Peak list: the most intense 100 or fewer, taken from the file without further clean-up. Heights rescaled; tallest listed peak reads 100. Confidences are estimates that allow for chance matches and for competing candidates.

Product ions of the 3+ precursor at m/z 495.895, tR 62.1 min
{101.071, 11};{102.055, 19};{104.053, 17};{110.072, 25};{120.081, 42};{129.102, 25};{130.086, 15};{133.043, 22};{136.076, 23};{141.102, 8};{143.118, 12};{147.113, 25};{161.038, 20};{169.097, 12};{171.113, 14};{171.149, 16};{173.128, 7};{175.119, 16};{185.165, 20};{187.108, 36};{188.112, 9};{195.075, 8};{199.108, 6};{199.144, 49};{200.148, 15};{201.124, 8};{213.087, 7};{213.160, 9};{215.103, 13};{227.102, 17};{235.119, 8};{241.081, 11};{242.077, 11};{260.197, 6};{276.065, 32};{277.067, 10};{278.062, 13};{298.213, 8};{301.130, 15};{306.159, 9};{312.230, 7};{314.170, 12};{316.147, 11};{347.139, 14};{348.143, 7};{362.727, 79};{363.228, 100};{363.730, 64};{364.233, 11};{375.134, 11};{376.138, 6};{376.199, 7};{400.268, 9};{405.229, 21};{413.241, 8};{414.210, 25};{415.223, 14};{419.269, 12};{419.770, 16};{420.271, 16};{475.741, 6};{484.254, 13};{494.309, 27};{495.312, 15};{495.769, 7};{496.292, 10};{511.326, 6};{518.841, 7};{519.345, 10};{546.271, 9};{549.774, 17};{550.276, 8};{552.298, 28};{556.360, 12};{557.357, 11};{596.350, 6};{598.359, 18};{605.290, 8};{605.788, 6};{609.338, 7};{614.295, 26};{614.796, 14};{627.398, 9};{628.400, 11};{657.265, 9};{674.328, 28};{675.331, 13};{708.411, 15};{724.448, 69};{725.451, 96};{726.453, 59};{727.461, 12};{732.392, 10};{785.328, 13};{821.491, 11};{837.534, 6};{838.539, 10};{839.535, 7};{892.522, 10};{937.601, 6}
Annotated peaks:
y(1) 175.119
y(2) 306.159
y(3) 405.229
y(4) 552.298
y(7)(2+) 484.254
y(8)(2+) 549.774
y(9)(2+) 614.295
y(7)-NH3(2+) 475.741
y(9)-H2O(2+) 605.290
b(2)-H2O 241.081
b(5)-H2O 657.265
b(6)-H2O 785.328
a(1) 102.055
imm(Q) 101.071
imm(M) 104.053
imm(F) 120.081
y(8)(2+) M+1 550.276
y(9)-H2O(2+) M+1 605.788
y(9)(2+) M+1 614.796
Putative peptide: EEEMRQMFVMR
Certainty: high, 99%
Close rivals: n/a
Chemical formula: C61H100N18O19S3
Monoisotopic mass: 1484.6574 Da
Intensity explained: 17%
Cleavages seen: 7 of 10
Protein: Septin-11 (Septin11, Q8C1B7)
Protein positions: 338-348
Species: Mus musculus

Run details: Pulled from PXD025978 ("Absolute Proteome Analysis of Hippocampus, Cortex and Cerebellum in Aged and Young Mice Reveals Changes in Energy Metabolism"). Source species: Mus musculus. Recorded for this sample: strain: C57BL/10J; extract: SDS lysate, MED FASP LysC and trypsin digest. The proteins underwent trypsin digestion. The instrument in this experiment was Q Exactive HF; ions were fragmented by HCD.